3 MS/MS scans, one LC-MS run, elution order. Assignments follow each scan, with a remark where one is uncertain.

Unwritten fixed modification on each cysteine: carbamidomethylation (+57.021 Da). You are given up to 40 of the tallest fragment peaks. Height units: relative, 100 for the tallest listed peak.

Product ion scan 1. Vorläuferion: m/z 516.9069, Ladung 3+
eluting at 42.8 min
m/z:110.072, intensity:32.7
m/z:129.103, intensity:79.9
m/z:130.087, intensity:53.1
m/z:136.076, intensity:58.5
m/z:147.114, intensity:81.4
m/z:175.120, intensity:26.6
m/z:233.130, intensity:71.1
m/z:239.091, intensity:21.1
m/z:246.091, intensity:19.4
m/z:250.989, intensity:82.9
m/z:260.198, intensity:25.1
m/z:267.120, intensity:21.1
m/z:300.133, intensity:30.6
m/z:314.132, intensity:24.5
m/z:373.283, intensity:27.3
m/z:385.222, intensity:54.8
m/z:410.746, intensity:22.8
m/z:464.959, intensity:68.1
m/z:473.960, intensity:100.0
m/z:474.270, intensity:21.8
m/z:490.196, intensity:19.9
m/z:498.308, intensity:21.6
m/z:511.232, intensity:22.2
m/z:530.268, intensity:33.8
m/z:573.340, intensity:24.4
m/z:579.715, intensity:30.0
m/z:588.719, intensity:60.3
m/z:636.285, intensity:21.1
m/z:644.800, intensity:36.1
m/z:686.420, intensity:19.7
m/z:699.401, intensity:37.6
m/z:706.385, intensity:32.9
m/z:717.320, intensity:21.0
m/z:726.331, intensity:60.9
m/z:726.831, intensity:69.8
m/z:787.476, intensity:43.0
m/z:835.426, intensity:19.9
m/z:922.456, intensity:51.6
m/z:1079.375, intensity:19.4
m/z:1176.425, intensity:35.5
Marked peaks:
147.114 y1 +K
260.198 y2 +L
373.283 y3 +L
706.385 y6 +MSD
835.426 y7 +E
922.456 y8 +S
530.268 y9^2+ +H
644.800 y11^2+ +N(+0.98)N
726.331 y12^2+ +Y
490.196 b4
314.132 b5^2+ +H
1176.425 b10
588.719 b10^2+
129.103 y1-H2O
130.087 y1-NH3
636.285 y11-NH3^2+
717.320 y12-H2O^2+
579.715 b10-H2O^2+
233.130 a2
511.232 precursor-NH3^3+
110.072 Imm-H
136.076 Imm-Y
726.831 y12^2+ 13C
Likeliest peptide: PYN(+0.98)NHSEMSDLLK [possible] or PYNN(+0.98)HSEMSDLLK [possible]
Same sequence; the site is what is uncertain.

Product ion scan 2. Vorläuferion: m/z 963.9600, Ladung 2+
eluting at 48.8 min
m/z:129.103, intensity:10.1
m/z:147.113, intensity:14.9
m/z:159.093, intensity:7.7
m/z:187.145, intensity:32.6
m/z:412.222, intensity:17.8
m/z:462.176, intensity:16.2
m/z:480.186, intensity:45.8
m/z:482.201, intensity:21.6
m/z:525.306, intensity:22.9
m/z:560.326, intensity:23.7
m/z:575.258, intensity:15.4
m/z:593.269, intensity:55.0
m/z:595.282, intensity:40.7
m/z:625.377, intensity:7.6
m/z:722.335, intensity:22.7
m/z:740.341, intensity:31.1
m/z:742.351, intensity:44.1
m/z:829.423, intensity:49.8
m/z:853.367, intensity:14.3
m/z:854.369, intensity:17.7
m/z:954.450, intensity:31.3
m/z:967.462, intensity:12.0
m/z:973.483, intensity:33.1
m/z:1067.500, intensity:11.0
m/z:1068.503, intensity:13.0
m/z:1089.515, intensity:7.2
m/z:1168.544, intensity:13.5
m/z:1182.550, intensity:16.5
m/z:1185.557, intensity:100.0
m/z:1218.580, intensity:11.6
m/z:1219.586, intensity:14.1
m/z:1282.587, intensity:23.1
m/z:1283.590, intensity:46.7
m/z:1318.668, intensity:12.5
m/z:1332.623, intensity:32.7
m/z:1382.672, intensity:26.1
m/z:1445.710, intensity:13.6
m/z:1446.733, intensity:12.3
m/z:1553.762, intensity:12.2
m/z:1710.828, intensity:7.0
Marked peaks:
147.113 y1 +K
560.326 y4 +QWV
829.423 y7 +PGD
973.483 y9 +GS
1185.557 y11 +PD
1332.623 y12 +F
1445.710 y13 +L
482.201 b4
595.282 b5 +L
742.351 b6 +F
954.450 b8 +PD
129.103 y1-H2O
1168.544 y11-NH3
159.093 Imm-W
Likeliest peptide: HSQQ(+0.98)LFPDGSPGDQWVK [possible] or HSQ(+0.98)QLFPDGSPGDQWVK [possible]
Same sequence; the site is what is uncertain.

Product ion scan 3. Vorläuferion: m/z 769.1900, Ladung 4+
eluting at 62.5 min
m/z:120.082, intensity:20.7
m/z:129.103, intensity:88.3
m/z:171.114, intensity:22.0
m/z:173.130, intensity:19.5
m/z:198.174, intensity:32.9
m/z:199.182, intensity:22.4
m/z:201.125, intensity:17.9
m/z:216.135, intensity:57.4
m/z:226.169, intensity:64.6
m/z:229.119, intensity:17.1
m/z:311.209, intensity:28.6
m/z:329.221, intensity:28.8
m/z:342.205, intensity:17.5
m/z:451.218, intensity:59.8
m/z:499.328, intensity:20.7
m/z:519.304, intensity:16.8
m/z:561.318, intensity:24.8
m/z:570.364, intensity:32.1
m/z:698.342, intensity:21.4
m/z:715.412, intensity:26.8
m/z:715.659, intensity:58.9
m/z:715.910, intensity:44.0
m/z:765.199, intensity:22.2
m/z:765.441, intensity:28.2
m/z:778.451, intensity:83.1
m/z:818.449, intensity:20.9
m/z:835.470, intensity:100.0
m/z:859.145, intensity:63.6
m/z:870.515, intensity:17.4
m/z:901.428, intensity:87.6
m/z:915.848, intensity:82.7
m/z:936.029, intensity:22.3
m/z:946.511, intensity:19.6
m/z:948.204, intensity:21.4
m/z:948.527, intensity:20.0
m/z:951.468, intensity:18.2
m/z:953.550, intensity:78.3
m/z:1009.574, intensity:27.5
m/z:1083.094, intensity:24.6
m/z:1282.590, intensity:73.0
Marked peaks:
561.318 y4
778.451 y12^2+
519.304 y12^3+
870.515 y14^2+ +AI
936.029 y15^2+ +M
1009.574 y16^2+ +F
1083.094 y17^2+ +F
835.470 y20^3+ +PNK
859.145 y21^3+ +A
915.848 y23^3+ +GL
953.550 y24^3+ +L
715.412 y24^4+
216.135 b2 +SK
329.221 b3 +L
499.328 b5 +GL
570.364 b6 +A
311.209 b3-H2O
171.114 int(LG)
173.130 int(LS-CO)
201.125 int(LS)
120.082 Imm-F
715.659 y24^4+ 13C
715.910 y24^4+ 13C2
Likeliest peptide: SKLGLAPNKFFMAIPFIRPLRDWLSR [probable]

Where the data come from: Organism: Homo sapiens. Peptides were generated by digestion with trypsin. Fragmentation = HCD.